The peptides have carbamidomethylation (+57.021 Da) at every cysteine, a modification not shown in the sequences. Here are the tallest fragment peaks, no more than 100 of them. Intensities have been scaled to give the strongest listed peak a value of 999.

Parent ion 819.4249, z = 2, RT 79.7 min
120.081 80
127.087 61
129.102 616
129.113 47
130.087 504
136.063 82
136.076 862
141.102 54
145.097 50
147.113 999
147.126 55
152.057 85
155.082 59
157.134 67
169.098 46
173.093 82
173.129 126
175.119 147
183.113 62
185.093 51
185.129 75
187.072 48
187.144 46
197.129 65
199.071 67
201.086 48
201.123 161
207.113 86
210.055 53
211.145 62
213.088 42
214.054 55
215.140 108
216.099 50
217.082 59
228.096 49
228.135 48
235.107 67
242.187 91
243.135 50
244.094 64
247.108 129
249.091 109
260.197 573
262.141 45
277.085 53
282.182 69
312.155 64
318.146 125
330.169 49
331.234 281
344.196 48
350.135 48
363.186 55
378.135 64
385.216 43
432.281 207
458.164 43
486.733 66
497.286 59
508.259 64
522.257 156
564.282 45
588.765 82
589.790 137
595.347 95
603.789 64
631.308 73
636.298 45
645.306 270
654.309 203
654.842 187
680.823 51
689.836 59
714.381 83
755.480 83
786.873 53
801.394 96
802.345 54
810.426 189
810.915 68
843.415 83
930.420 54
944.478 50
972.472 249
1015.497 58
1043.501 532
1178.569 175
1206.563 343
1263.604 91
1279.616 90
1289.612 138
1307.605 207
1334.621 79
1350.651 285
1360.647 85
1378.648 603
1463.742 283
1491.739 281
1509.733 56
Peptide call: LSELRDEEAYTALK
Certainty: almost certain, 99%
PTMs: none
Precursor error: +2.7 ppm
Intensity explained: 77%
Backbone bonds with an ion: 10 of 13
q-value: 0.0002
Taxon: Caenorhabditis elegans
Order not fixed by the main ion series: L1-S2, L4-D6
Annotated peaks:
mz,ion
129.10,y1-H2O
129.11,imm(R)
130.09,y1-NH3
136.08,imm(Y)
145.10,internal TA-CO
147.11,y1
155.08,internal TA-H2O
157.13,internal AL-CO
173.09,internal TA
173.13,a2
183.11,b2-H2O
185.13,internal AL
199.07,internal SE-H2O
201.09,internal EA
201.12,b2
207.11,internal AY-CO
215.14,internal EL-CO
217.08,internal SE
235.11,internal AY
242.19,y2-H2O
243.14,internal EL
260.20,y2
312.16,b3-H2O
330.17,b3
331.23,y3
432.28,y4
486.73,b8++
522.26,b9++
589.79,y10-NH3++
595.35,y5
603.79,b10++
645.31,b11-H2O++
654.31,b11++
654.84,y11++
680.82,b12-H2O++
689.84,b12++
714.38,b6
810.43,prec-H2O++
810.92,prec-NH3++
843.42,b7
972.47,b8
1043.50,b9
1178.57,y10-NH3
1206.56,b10
1279.62,a11
1289.61,b11-H2O
1307.61,b11
1350.65,a12
1360.65,b12-H2O
1378.65,b12
1463.74,a13
1491.74,b13

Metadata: The study covers Caenorhabditis elegans and Homo sapiens. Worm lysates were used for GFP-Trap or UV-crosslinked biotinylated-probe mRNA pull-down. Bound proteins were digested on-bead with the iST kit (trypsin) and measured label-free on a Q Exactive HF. The enzyme used for digestion was trypsin. The fragmentation method was HCD, and the measurements were made on Q Exactive HF.